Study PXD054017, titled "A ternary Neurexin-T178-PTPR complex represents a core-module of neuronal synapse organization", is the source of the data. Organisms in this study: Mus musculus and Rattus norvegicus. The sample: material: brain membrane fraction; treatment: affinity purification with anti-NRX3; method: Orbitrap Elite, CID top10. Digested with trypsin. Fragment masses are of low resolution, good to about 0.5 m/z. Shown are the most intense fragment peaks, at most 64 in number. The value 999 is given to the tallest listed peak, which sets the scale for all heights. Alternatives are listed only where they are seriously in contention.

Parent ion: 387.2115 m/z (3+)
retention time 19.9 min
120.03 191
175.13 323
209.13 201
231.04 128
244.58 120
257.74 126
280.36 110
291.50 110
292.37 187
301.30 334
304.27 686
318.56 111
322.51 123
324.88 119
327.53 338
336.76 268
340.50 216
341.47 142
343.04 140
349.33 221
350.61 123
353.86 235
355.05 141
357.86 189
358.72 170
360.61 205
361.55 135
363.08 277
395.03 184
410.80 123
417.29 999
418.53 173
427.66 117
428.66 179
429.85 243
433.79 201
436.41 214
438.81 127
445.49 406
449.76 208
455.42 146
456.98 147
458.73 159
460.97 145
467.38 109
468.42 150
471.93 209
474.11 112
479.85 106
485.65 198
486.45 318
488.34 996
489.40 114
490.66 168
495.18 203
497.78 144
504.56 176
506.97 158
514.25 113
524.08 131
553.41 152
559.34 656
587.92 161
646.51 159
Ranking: {"FKHTSAALER": "99%"}
Formula: C51H82N16O15
Calculated monoisotopic mass: 1158.6146 Da
Precursor error: -1.6 ppm
Share of listed intensity explained: 34%
Cleavages seen: 7 of 9
Precursor neutral mass: 1158.613 Da
Residues whose order the peaks leave open: K2-T4
Fragment ions:
417.29: y3
488.34: y4
304.27: y2
559.34: y5
301.30: b5^2+
175.13: y1
336.76: b6^2+
506.97: y9^2+
489.40: y4 M+1
514.25: b4
280.36: y5^2+